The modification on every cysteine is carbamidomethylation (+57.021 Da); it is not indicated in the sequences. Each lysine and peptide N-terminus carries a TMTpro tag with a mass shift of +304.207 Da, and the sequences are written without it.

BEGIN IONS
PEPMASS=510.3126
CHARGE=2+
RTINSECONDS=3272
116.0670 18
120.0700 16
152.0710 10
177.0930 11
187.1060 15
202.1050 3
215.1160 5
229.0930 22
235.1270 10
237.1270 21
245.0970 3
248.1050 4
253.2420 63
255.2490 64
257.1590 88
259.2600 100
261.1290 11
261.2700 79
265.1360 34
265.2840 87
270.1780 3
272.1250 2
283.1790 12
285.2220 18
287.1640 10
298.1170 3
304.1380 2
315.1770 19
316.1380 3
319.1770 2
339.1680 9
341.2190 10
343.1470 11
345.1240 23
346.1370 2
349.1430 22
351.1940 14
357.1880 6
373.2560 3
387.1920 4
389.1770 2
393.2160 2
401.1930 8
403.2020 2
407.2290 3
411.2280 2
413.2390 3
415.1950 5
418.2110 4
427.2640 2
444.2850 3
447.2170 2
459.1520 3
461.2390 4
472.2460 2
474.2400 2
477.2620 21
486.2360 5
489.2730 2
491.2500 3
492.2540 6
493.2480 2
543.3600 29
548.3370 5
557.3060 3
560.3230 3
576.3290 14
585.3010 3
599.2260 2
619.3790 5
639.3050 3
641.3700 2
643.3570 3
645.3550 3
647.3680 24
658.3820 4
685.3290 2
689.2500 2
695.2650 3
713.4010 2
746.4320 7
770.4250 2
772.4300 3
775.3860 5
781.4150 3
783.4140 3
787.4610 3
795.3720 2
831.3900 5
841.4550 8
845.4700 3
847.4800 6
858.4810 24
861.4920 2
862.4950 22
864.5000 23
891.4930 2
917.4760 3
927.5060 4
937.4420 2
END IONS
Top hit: GDVAVVR
Posterior probability: 0.98
Could also be: -
Molecular formula: C38[13C]7H79N11[15N]2O13 | Calculated mass: 1018.6096 Da | Intensity explained: 17% | Bond coverage: 5 of 6 | Protein match: Trifunctional enzyme subunit alpha, mitochondrial (Hadha, G3GXQ3) | Species: Cricetulus griseus | Precursor neutral mass: 1018.611 Da
Peak assignments: y2-NH3 at 257.1590, y3 at 373.2560, y4-NH3 at 427.2640, y4 at 444.2850, b2 at 477.2620, y5 at 543.3600, a3 at 548.3370, b3 at 576.3290, y6-NH3 at 641.3700, b4 at 647.3680, y6 at 658.3820, b5 at 746.4320

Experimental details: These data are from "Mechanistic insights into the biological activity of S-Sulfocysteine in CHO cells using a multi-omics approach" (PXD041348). Sample source (organism): Cricetulus griseus. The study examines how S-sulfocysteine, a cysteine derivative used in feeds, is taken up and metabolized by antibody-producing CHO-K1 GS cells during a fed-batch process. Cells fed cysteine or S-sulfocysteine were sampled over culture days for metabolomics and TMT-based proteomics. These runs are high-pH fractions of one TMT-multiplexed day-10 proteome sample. Conditions of this sample: run type: fraction series; strain: CHO-K1 GS; material: cells; extract: tryptic peptides, high pH reversed-phase fraction; fraction: fraction 2. For digestion, trypsin was used. Instrument | timsTOF Pro.